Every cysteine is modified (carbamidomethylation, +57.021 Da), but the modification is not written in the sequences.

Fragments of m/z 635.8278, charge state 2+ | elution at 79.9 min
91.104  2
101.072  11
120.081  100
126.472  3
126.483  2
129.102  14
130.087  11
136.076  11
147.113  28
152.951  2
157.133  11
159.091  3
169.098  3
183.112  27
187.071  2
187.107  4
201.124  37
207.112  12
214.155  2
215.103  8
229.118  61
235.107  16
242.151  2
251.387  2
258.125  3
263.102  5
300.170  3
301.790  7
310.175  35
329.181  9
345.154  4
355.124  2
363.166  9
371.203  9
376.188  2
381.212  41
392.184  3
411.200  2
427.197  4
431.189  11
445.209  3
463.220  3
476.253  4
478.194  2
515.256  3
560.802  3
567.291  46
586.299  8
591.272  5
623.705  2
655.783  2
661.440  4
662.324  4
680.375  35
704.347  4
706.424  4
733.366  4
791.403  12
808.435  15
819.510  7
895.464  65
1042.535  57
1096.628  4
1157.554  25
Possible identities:
1) LDFSQLWAYK (confidence 99%)
Mods: none
Chemical formula: C62H87N13O16
Monoisotopic mass: 1269.6394 Da
Error: +1.3 ppm
Explained intensity: 82%
Cleavages seen: 9 of 9
Protein: DNA topoisomerase I (SMACR_04614, A0A8S8ZYZ8)
Position in protein: 370-379
Species: Sordaria macrospora
Precursor neutral mass: 1269.641 Da
Order not shown by the fragments: none
Interpreted peaks: imm. F at 120.081, y7 at 895.464, b2 at 229.118, y8 at 1042.535, y4 at 567.291, y3 at 381.212, a2 at 201.124, y2 at 310.175, y5 at 680.375, y1 at 147.113, y9 at 1157.554, FS internal at 235.107, y6 at 808.435, y1-18 at 129.102, y6-17 at 791.403, FS-28 internal at 207.112, imm. Q at 101.072, y1-17 at 130.087, imm. Y at 136.076, FSQ internal at 363.166, SQL internal at 329.181, b5 at 591.272, DF internal at 263.102, FSQ-18 internal at 345.154, FSQL internal at 476.253, imm. W at 159.091, LW internal at 300.170, b4 at 463.220, b4-18 at 445.209, WA internal at 258.125, b3 at 376.188, DFSQ internal at 478.194, QL internal at 242.151, QL-28 internal at 214.155

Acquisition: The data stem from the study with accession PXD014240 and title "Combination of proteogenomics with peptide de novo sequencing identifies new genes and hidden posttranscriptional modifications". Source species: Sordaria macrospora. Sample conditions: strain: R19027 (wild type); genotype: wild type; genome: PRJNA391581; material: mycelium; time: 7 days; medium: BMM liquid medium; method: trypsin digestion, pH 8. Peptides were generated by digestion with trypsin.